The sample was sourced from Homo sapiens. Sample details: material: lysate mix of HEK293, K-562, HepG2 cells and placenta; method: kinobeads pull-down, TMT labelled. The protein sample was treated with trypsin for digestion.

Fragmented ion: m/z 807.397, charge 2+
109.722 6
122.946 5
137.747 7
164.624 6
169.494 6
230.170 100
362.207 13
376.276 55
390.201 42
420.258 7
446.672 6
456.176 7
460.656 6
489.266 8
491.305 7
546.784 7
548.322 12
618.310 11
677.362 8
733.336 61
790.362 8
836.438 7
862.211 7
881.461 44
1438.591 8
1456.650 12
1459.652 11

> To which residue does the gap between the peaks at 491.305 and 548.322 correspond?
That is a gap of 57.017, so it matches glycine (G) (residue mass 57.021).

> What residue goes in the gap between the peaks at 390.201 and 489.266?
The gap equals 99.065 and corresponds to valine (V), which has a residue mass of 99.068.

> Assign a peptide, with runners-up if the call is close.
(tmt)-C(cam)VEDGFEGDK(tmt)
How sure: 0.99

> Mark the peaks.
230.170 -> intact tag, 362.207 -> a1, 376.276 -> y1, 390.201 -> b1, 489.266 -> b2, 491.305 -> y2, 548.322 -> y3, 618.310 -> b3, 677.362 -> y4, 733.336 -> b4, 790.362 -> b5, 881.461 -> y6

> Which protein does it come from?
Tyrosine-protein kinase ABL2 (ABL2, P42684), residues 58 to 67.

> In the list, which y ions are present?
y1, y2, y3, y4 and y6.

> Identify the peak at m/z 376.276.
That peak, m/z 376.276, is y1: the last residue (K), charge 1+.